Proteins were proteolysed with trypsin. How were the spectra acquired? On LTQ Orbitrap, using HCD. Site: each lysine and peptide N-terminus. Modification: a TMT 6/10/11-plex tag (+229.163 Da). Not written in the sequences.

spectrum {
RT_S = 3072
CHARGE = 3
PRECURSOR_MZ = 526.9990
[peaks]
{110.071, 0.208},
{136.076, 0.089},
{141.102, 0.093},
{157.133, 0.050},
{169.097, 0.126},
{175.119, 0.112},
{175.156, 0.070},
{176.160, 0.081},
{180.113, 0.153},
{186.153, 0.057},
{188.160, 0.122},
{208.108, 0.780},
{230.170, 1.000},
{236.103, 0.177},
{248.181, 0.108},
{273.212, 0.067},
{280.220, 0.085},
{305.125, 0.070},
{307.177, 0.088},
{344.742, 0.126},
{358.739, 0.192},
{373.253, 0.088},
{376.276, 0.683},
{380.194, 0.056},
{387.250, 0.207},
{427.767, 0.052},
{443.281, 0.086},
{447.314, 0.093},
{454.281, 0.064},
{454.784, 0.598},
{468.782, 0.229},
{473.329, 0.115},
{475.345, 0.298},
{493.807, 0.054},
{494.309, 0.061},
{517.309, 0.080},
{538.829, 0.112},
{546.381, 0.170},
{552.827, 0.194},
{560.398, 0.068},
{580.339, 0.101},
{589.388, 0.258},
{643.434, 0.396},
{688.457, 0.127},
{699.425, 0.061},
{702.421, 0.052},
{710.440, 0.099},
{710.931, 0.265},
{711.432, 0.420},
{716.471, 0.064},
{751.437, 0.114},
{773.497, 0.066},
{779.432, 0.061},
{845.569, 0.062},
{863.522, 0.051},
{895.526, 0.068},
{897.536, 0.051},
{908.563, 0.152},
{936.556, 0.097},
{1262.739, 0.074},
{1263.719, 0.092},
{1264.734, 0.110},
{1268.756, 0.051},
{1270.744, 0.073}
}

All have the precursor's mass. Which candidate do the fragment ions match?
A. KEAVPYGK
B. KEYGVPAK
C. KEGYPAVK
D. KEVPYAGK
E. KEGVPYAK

The answer is C, KEGYPAVK. The counts of b and y ions that match are 4 for A, 8 for B, 13 for C, 4 for D and 7 for E.

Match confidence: confident
Peak labels:
m/z 230.170: whole tag
m/z 376.276: y1
m/z 643.434: y4
m/z 475.345: y2
m/z 468.782: b4²⁺
m/z 387.250: b3²⁺
m/z 552.827: b6²⁺
m/z 358.739: b2²⁺
m/z 546.381: y3
m/z 908.563: a4
m/z 936.556: b4
m/z 136.076: immonium Y
m/z 517.309: b5²⁺
m/z 773.497: b3
m/z 716.471: b2
m/z 863.522: y6